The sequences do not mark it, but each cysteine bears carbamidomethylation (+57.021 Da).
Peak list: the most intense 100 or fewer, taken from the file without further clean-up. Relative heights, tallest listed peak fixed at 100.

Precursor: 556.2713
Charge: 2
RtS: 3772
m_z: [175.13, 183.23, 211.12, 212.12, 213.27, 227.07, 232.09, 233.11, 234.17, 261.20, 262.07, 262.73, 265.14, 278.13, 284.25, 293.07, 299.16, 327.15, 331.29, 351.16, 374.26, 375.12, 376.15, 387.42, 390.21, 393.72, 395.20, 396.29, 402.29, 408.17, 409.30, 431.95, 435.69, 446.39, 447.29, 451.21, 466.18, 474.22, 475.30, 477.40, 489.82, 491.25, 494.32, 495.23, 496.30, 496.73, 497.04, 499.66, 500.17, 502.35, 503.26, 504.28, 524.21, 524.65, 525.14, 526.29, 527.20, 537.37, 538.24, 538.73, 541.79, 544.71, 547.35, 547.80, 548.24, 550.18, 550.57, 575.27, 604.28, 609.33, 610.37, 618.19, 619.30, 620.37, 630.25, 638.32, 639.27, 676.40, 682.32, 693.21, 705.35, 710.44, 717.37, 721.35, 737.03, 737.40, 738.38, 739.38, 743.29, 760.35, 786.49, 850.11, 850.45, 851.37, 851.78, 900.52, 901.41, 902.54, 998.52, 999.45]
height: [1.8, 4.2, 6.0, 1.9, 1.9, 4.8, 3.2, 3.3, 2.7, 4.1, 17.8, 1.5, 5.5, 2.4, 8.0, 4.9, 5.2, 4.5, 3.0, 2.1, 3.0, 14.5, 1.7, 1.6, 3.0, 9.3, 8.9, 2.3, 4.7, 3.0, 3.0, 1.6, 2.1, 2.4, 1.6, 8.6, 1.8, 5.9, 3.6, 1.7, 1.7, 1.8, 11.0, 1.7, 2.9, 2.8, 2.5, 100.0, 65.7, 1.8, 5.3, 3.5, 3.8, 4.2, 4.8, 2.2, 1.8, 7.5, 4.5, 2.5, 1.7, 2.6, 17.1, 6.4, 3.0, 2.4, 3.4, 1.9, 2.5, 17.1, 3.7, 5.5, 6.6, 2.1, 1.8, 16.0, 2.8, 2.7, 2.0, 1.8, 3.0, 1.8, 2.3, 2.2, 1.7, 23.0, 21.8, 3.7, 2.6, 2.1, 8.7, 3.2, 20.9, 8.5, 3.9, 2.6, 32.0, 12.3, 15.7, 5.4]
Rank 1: IPYEDVYGR (99%)
PTMs: none
Formula: C51H74N12O16
Calculated mass: 1110.5346 Da
Intensity explained: 42%
Bond coverage: 8 of 8
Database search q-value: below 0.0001
Source protein: Uncharacterized protein (AB1Y20_020754, A0AB34JY42)
Protein positions: 708-716
Observed mass: 1110.528 Da
Order taken from the database: none
Annotation: y8^2 = 499.66, y7 = 901.41, y6 = 738.38, y5 = 609.33, precursor-H2O^2 = 547.35, y8 = 998.52, y7+i = 902.54, y4 = 494.32, y3 = 395.20, y7^2 = 451.21, b2 = 211.12, y8+i = 999.45, b4 = 503.26, a2 = 183.23, y5+i = 610.37, y6+i = 739.38, y2 = 232.09, b3 = 374.26, y3+i = 396.29, b6 = 717.37, y6-NH3 = 721.35, y1 = 175.13, y4+i = 495.23

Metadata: This one is from Prymnesium parvum. Lyophilized cells lysed in urea/SDS buffer, sonicated, reduced (DTT), alkylated (IAA), trypsin digested; nanoLC C18 (150 mm) 183-min gradient, Orbitrap Fusion positive mode, data-dependent HCD with ion-trap MS2. Sample details: strain: 12B1; material: lyophilized cell pellet; extract: tryptic peptides (urea/SDS lysate). Protein cleavage by trypsin. Which instrument and fragmentation? Orbitrap Fusion and CID. Fragment m/z values are accurate only to about 0.5.